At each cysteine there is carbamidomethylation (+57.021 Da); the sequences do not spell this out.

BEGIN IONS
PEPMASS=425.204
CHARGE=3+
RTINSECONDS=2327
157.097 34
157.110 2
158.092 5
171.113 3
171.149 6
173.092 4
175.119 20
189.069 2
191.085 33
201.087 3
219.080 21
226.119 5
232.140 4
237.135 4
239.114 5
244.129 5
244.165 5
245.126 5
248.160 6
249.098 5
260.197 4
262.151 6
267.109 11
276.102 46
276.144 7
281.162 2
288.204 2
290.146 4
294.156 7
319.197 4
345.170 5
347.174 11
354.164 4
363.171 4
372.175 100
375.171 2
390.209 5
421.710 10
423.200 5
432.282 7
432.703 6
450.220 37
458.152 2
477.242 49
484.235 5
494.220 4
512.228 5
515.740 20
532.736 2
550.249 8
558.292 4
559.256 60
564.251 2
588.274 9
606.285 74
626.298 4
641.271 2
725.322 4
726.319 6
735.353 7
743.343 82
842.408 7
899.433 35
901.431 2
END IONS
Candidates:
#1 GVSMGVHESQSR - almost certain
Calculated monoisotopic mass: 1272.5881 Da; Share of listed intensity explained: 86%; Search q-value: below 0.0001; Source protein: Metal-dependent carboxypeptidase (SPO2053, Q5LRS2); Measured neutral mass: 1272.590 Da; Residues whose order the peaks leave open: G1-V2
Fragment annotation: 372.18 [y6²⁺]; 743.34 [y6]; 606.29 [y5]; 559.26 [y10²⁺]; 477.24 [y4]; 276.10 [int SMG]; 450.22 [y8²⁺]; 899.43 [y8]; 157.10 [b2]; 191.09 [int SM-CO]; 219.08 [int SM]; 515.74 [y9²⁺]; 175.12 [y1]; 267.11 [int HE]; 347.17 [a4]; 421.71 [y7²⁺]; 588.27 [y5-H2O]; 550.25 [b11²⁺]; 294.16 [int GVH]; 842.41 [y7]; 262.15 [y2]; 726.32 [y6-NH3]; 239.11 [int HE-CO]; 245.13 [y2-NH3]; 423.20 [int GVHE]; 390.21 [y3]; 158.09 [y1-NH3]; 226.12 [b3-H2O]; 244.13 [b3]; 249.10 [int HE-H2O]; 237.14 [int VH]; 363.17 [y6-H2O²⁺]; 157.11 [y1-H2O]; 189.07 [int MG]; 375.17 [b4]

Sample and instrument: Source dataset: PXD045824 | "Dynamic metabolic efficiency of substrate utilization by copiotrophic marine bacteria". Species listed for the study: Alteromonas macleodii and Ruegeria pomeroyi DSS-3. Proteolysis: trypsin. The experiment used Orbitrap Fusion as its mass spectrometer.